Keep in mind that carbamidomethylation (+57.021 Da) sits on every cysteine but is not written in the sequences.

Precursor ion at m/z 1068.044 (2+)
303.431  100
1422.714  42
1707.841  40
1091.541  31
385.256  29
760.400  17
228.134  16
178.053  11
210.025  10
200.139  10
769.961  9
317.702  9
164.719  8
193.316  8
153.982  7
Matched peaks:
385.256	y3
760.400	y6
1091.541	y9
1422.714	y12
1707.841	y15
228.134	b2
200.139	a2
Sequences that fit:
1. NILSPSTPYAPYAPYDPLR (strong)
Mods: none
Chemical formula: C100H147N23O29
Matched intensity: 53%
Protein: Uncharacterized protein, isoform C (Dvir\GJ19868, B4LP34)
Location: 621-639
Neutral mass: 2134.073 Da

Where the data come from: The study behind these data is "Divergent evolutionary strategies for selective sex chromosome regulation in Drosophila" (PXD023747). The biological material was derived from Drosophila virilis. The study asks how the dosage compensation complex selects X-chromosome binding sites in Drosophila virilis compared with D. melanogaster. FLAG-tagged virilis MSL2 was affinity-purified and its interacting proteins identified by label-free mass spectrometry against FLAG-only control pull-downs, with 4 biological replicates each. Conditions of this sample: treatment: FLAG-only control pull-down; extract: anti-FLAG affinity purification, on-bead tryptic digest. Cleavage enzyme: trypsin. Spectra were recorded on Q Exactive HF using HCD fragmentation.